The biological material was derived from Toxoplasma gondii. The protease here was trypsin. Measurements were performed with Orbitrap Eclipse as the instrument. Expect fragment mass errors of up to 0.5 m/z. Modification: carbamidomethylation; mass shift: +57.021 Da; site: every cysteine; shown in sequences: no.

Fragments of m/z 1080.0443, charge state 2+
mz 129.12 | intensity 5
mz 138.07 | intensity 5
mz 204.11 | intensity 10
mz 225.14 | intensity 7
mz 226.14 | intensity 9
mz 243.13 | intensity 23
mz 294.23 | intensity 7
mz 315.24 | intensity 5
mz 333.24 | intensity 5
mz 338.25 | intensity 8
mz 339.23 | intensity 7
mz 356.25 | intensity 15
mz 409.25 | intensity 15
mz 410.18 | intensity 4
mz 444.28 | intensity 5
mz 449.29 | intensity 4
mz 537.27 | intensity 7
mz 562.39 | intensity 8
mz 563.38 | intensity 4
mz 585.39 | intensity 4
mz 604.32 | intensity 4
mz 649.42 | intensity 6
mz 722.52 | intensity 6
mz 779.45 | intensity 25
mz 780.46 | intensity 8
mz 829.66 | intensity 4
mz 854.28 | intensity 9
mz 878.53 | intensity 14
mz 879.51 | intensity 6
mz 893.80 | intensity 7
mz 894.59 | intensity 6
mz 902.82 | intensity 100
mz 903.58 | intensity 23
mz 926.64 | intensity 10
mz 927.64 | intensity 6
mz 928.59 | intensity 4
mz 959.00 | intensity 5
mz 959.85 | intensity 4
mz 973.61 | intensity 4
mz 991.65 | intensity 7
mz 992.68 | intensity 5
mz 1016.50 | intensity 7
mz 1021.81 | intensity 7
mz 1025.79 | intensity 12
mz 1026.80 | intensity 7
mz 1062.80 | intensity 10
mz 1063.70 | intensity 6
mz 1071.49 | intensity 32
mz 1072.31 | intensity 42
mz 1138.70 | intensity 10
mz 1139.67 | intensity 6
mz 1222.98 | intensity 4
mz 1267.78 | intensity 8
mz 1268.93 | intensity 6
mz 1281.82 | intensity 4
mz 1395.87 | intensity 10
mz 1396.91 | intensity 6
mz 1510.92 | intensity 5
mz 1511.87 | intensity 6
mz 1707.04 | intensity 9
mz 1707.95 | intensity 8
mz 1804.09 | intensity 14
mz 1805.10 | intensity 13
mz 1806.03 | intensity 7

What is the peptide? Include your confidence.
QNLPPVDKEFIVGCTQEGK (almost certain)

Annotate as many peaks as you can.
y16^2+ = 902.82; precursor-H2O^2+ = 1071.49; y7 = 779.45; b2 = 243.13; b3 = 356.25; y16 = 1804.09; y8 = 878.53; y16 isotope = 1805.10; y2 = 204.11; y10 = 1138.70; y12 = 1395.87; y15^2+ = 854.28; b2-NH3 = 226.14; y15 = 1707.04; y11 = 1267.78; y15 isotope = 1707.95; y7 isotope = 780.46; b3-H2O = 338.25; y5 = 562.39; b2-H2O = 225.14; b9 = 1021.81; y9 = 991.65; y8 isotope = 879.51; y12 isotope = 1396.91; y10 isotope = 1139.67; y6 = 722.52; y11 isotope = 1268.93; b6 = 649.42; y3 = 333.24; y3-H2O = 315.24; y13 = 1510.92; y1-H2O = 129.12; y9 isotope = 992.68; y4-NH3 = 444.28; b11 = 1281.82; y9-H2O = 973.61

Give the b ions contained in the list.
b2, b3, b6, b9 and b11.